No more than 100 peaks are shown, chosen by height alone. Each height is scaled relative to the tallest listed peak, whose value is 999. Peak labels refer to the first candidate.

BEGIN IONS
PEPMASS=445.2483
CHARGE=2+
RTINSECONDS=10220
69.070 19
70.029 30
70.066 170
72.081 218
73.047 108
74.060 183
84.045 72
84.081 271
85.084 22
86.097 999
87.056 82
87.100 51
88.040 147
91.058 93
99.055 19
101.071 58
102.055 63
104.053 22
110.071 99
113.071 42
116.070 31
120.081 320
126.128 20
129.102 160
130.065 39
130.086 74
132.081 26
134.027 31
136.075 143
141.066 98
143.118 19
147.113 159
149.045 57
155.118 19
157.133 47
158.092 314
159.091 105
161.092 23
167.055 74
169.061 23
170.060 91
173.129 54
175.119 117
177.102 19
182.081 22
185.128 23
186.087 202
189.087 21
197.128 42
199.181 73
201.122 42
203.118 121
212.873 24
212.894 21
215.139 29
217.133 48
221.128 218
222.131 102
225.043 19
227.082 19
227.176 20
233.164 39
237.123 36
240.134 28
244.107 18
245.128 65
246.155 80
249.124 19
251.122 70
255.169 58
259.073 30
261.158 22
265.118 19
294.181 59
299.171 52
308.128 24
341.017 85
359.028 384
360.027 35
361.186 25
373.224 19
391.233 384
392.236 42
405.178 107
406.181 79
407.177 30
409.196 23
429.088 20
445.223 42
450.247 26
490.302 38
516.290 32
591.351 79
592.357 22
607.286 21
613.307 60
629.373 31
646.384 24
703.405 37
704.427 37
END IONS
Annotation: 175.119: y1 +R, 646.384: y6, 703.405: y7 +G, 244.107: b2 +WG, 158.092: y1-NH3, 245.128: y2-NH3, 629.373: y6-NH3, 86.097: imm(L/I), 159.091: imm(W), 87.100: imm(L/I) M+1
Putative peptide: WGSALLSR, probability 0.90
Modifications: none | Formula: C40H64N12O11 | Explained intensity: 22% | Bond coverage: 3 of 7 | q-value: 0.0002 | Precursor neutral mass: 888.482 Da | Residues whose order the peaks leave open: S3-S7

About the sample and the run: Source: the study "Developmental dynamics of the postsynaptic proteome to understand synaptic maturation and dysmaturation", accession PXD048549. The study covers Callithrix jacchus and Mus musculus. Recorded for this sample: health: normal; time: adult; extract: postsynaptic density fraction. Proteins were digested with trypsin. Fragment spectra were generated by HCD and measured on Q Exactive HF-X.